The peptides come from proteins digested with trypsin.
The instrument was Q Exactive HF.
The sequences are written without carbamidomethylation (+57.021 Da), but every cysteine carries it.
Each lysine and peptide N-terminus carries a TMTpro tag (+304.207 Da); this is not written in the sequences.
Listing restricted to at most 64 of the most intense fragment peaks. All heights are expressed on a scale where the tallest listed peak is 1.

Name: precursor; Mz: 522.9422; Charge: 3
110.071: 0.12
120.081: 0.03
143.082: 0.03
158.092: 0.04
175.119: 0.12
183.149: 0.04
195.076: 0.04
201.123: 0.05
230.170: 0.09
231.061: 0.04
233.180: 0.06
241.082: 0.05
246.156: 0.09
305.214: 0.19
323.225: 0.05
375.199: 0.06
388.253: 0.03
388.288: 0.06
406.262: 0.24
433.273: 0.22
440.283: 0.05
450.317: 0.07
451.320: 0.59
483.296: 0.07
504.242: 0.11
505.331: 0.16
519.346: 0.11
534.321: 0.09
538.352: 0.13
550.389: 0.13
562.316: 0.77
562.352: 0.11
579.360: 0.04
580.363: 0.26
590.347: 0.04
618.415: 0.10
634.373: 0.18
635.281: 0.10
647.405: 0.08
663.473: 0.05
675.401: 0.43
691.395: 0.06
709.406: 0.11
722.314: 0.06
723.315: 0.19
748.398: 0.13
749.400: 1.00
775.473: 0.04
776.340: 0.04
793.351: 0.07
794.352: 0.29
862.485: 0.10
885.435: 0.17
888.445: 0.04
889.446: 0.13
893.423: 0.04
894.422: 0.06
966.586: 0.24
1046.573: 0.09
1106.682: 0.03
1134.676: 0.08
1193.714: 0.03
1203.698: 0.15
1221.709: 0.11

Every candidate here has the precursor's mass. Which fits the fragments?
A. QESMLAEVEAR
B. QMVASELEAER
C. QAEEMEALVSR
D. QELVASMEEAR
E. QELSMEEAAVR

Pick D, QELVASMEEAR.

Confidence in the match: high, 99%
Annotation: 562.316 = b2+, 675.401 = b3+, 433.273 = b1+, 305.214 = tag ion, 175.119 = y1+, 504.242 = y4+, 635.281 = y5+, 534.321 = a2+, 246.156 = y2+, 647.405 = a3+, 793.351 = y7+, 722.314 = y6+, 375.199 = y3+, 158.092 = y1-NH3+